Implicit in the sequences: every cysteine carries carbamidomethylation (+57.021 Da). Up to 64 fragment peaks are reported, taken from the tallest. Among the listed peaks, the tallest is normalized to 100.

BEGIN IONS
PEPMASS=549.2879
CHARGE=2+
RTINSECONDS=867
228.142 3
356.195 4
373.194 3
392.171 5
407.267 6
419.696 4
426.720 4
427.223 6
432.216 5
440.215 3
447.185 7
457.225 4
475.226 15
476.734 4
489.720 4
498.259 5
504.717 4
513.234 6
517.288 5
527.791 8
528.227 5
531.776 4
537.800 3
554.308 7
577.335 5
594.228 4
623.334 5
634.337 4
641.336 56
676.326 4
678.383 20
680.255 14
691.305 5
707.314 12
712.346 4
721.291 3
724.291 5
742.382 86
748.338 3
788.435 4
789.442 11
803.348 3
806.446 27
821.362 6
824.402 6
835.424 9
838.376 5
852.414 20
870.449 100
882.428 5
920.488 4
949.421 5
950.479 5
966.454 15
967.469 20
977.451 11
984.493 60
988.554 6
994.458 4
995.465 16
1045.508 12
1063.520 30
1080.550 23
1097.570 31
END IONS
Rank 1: LNQTSM[+15.9949]FIK - 99%
Modified residues: oxidation on M6
Chemical formula: C48H80N12O15S
Theoretical neutral mass: 1096.5587 Da
Mass error: +2.3 ppm
Precursor neutral mass: 1096.561 Da
Identified fragments:
407.267  y3
554.308  y4
641.336  y5
742.382  y6
870.449  y7
984.493  y8
356.195  b3
691.305  b6
838.376  b7
577.335  y5-CH4SO
623.334  y5-H2O
678.383  y6-CH4SO
806.446  y7-CH4SO
852.414  y7-H2O
426.720  y7-H2O²⁺
920.488  y8-CH4SO
966.454  y8-H2O
967.469  y8-NH3
440.215  b4-NH3
821.362  b7-NH3
517.288  parent-CH4SO²⁺
1097.570  parent

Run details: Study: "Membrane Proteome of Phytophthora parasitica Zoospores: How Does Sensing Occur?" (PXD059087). The specimen is from Phytophthora nicotianae. The sample: material: zoospore flagella membrane fraction; time: zoospore stage; medium: V8 liquid medium, then 2% water agar for 7 days, zoospores released in water; extract: membrane-enriched (Mem-PER), SDS-PAGE gel band in-gel tryptic digest. Digestion enzyme: trypsin. Acquired on timsTOF Pro.